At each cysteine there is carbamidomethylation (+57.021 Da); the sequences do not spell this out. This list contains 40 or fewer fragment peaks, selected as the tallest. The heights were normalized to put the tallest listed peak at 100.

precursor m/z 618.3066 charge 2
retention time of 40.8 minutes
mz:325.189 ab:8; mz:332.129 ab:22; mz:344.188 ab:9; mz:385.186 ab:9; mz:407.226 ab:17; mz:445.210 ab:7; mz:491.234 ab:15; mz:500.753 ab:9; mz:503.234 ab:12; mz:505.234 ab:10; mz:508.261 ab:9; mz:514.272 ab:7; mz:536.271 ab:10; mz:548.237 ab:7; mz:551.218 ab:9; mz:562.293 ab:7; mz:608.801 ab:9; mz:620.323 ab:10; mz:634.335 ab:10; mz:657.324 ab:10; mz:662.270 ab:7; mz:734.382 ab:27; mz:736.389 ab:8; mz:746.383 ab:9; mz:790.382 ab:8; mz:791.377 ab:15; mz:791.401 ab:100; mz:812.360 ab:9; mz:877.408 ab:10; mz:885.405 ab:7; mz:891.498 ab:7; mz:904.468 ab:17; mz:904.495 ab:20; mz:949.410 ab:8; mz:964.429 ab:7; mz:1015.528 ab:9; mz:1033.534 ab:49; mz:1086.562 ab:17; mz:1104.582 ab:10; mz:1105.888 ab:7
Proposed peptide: MAEIGNVNYPK (0.99)
Mods: none
Molecular formula: C54H86N14O17S
Precursor error: -2.4 ppm
Matched intensity: 55%
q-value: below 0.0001
Peak annotations: 332.129 = b3+, 385.186 = internal GNVN, 407.226 = y3+, 445.210 = b4+, 508.261 = y9-H2O++, 734.382 = y6+, 791.401 = y7+, 812.360 = b8-NH3+, 904.495 = y8+, 1015.528 = y9-H2O+, 1033.534 = y9+, 1086.562 = y10-H2O+, 1104.582 = y10+

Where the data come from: Species: Flavobacterium johnsoniae. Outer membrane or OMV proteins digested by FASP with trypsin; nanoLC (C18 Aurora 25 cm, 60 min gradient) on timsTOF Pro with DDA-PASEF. Sample conditions: medium: CYE medium. Enzyme used for proteolysis: trypsin. Data were collected on timsTOF Pro.